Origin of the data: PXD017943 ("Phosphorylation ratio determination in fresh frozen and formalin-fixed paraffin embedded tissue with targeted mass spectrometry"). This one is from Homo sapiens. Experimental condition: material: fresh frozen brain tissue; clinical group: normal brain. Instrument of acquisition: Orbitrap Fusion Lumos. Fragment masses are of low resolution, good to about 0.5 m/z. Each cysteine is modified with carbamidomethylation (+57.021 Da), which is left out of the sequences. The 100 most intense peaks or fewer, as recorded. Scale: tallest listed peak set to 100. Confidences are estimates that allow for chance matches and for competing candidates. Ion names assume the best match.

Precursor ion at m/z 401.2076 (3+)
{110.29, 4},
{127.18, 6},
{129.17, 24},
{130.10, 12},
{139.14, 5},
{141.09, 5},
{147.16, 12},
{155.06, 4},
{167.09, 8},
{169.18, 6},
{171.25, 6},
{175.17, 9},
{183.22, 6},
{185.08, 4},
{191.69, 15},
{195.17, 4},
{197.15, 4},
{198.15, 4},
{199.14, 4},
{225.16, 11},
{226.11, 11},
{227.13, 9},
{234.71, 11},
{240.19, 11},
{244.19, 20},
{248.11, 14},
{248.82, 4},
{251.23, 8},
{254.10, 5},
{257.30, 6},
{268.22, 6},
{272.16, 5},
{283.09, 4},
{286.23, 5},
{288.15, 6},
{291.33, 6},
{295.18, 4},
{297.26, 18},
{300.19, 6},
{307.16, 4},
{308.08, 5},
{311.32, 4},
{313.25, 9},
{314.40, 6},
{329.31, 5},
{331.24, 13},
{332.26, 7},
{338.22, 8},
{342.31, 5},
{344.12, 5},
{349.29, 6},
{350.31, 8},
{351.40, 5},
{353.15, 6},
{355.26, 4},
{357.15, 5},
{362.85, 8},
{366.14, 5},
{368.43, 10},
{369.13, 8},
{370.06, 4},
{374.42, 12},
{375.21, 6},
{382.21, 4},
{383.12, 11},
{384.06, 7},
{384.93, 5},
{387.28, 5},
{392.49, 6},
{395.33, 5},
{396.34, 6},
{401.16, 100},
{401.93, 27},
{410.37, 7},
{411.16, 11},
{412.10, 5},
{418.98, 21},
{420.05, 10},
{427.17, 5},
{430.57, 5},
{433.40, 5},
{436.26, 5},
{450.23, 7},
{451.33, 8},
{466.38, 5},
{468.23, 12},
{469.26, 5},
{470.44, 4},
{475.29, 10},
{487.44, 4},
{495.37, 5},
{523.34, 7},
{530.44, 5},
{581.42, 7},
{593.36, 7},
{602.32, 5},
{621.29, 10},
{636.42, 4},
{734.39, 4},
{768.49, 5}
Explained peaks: 129.17 is y1-H2O, 147.16 is y1, 244.19 is y2 or b2, 311.32 is b5(2+), 313.25 is y3-H2O or b3-H3PO4, 331.24 is y3, 383.12 is a3, 396.34 is y7(2+), 411.16 is b3, 436.26 is b7(2+), 450.23 is y4-H2O, 468.23 is y4, 581.42 is y5, 621.29 is b5, 636.42 is b6-H3PO4, 734.39 is b6
Top candidate: SRS[Phospho]PIIHSPK (about even) or S[Phospho]RSPIIHSPK (about even)
The site of the modification is ambiguous.
Taxon: Homo sapiens